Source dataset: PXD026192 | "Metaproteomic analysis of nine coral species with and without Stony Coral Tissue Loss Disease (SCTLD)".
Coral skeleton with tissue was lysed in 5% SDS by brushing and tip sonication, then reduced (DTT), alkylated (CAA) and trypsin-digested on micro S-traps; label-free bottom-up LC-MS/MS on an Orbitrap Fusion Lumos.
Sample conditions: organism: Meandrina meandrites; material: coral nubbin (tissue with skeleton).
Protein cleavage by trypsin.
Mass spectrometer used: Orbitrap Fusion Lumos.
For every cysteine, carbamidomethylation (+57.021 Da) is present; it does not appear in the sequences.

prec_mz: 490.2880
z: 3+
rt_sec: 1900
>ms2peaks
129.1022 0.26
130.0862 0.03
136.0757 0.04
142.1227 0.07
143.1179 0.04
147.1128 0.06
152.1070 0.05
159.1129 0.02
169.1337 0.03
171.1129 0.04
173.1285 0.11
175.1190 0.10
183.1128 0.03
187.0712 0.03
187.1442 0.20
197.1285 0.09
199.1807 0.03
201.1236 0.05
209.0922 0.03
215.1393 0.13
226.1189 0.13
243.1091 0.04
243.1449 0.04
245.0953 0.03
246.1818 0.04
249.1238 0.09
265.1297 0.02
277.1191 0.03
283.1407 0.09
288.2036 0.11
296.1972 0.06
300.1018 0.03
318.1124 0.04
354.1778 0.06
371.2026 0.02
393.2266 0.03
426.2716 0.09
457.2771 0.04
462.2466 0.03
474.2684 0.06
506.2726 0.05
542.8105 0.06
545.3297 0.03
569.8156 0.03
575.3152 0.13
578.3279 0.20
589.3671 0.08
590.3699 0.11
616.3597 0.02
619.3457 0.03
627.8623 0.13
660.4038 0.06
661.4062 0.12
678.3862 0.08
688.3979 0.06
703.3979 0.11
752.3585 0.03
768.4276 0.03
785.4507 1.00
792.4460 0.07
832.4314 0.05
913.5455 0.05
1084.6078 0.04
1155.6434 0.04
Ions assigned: 175.1190 -> y1, 288.2036 -> y2, 474.2684 -> y4, 575.3152 -> y5, 688.3979 -> y6, 785.4507 -> y7, 393.2266 -> y7++, 913.5455 -> y8, 457.2771 -> y8++, 1084.6078 -> y10, 542.8105 -> y10++, 1155.6434 -> y11, 578.3279 -> y11++, 627.8623 -> y12++, 678.3862 -> y13++, 215.1393 -> b2, 768.4276 -> y7-NH3, 569.8156 -> y11-NH3++, 619.3457 -> y12-NH3++, 197.1285 -> b2-H2O, 296.1972 -> b3-H2O, 187.1442 -> a2, 143.1179 -> int VA-CO, 171.1129 -> int VA, 173.1285 -> int TV-CO, 183.1128 -> int TV-H2O, 187.0712 -> int GE, 201.1236 -> int TV, 243.1091 -> int AGN, 243.1449 -> int NK, 371.2026 -> int AGNK
Matches:
#1 LTVAGNKPITGEIR (firm)
PTMs: none; Chemical formula: C64H113N19O20; Error: +0.8 ppm; Matched intensity: 60%; Cleavages seen: 11 of 13